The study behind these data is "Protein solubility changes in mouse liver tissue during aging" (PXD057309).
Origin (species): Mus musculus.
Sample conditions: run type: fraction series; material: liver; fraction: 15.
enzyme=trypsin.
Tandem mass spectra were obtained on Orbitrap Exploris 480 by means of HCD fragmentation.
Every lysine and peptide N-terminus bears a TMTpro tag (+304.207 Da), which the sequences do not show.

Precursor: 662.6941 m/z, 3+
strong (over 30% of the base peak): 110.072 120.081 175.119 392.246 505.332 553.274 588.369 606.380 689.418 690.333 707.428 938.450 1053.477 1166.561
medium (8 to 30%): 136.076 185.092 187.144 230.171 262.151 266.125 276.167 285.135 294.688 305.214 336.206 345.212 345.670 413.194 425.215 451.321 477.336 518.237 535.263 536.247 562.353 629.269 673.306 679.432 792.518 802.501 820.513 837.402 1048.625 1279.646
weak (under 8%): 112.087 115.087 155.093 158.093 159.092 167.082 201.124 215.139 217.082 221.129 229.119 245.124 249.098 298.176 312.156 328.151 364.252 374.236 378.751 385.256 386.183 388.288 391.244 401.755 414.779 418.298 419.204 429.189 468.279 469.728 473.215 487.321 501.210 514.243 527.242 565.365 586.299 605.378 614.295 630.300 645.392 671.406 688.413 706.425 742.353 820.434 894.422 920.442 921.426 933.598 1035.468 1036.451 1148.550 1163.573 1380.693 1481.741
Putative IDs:
* SITTIIDTFHQYSR (99%)
Precursor mass error: +3.1 ppm
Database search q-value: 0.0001
Protein match: Protein S100-A9 (S100a9, P31725)
Precursor neutral mass: 1985.060 Da
Order taken from the database: none
Marked peaks:
ion	m/z
b4	707.428
immonium H	110.072
b4-H2O	689.418
y7	938.450
y8	1053.477
y5	690.333
y4	553.274
b1	392.246
b3	606.380
y9	1166.561
b2	505.332
b3-H2O	588.369
immonium F	120.081
y1	175.119
b5	820.513
y6	837.402
y3	425.215
y5^2	345.670
int. HQ	266.125
b5-H2O	802.501
whole tag	305.214
a4	679.432
y10	1279.646
y5-NH3	673.306
y4-NH3	536.247
int. FH	285.135
y2	262.151
a5	792.518
int. FHQ	413.194
y8-H2O^2	518.237
int. IT-CO	187.144
y4-H2O	535.263
a2	477.336
immonium Y	136.076
b7	1048.625
y12	1481.741
y8-H2O	1035.468
y2-NH3	245.124
y11	1380.693
y1-NH3	158.093
int. DTFH	501.210
y9-H2O	1148.550
y7-H2O	920.442
y8-NH3	1036.451
int. TFH	386.183
int. ID	229.119
b2-H2O	487.321
int. TFHQ	514.243
y8^2	527.242
y7^2	469.728
y7-NH3	921.426
y6^2	419.204
b6	933.598
immonium R-NH3	112.087
int. DT	217.082
a1	364.252
int. ID-CO	201.124
int. IT	215.139
int. HQY	429.189